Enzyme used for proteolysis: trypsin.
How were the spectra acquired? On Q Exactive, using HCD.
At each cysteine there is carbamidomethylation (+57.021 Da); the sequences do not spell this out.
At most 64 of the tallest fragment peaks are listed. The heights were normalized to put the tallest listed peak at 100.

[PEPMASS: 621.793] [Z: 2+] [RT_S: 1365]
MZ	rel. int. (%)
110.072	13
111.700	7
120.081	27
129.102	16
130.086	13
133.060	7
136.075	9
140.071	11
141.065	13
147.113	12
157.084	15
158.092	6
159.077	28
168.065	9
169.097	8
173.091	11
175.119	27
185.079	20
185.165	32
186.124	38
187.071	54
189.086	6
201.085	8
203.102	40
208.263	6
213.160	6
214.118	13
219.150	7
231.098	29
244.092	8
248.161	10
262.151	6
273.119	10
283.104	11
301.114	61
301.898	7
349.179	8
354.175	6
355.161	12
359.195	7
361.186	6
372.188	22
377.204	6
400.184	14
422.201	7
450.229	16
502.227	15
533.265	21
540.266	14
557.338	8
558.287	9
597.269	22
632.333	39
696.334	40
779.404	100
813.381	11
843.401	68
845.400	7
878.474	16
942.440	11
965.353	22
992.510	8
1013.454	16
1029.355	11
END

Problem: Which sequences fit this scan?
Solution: GENVFVM[Oxidation]TSSR (confidence 99%)

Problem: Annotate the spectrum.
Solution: 120.08 (imm F); 158.09 (y1-NH3); 159.08 (a2); 175.12 (y1); 187.07 (b2); 262.15 (y2); 273.12 (a3); 283.10 (b3-H2O); 301.11 (b3); 349.18 (y3); 361.19 (int NVF); 372.19 (a4); 400.18 (b4); 422.20 (y7++); 450.23 (y4); 533.27 (y5-CH4SO); 597.27 (y5); 632.33 (y6-CH4SO); 696.33 (y6); 779.40 (y7-CH4SO); 843.40 (y7); 878.47 (y8-CH4SO); 992.51 (y9-CH4SO)

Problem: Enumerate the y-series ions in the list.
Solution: y1, y2, y3, y4, y5, y6 and y7.

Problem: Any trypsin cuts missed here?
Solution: None present.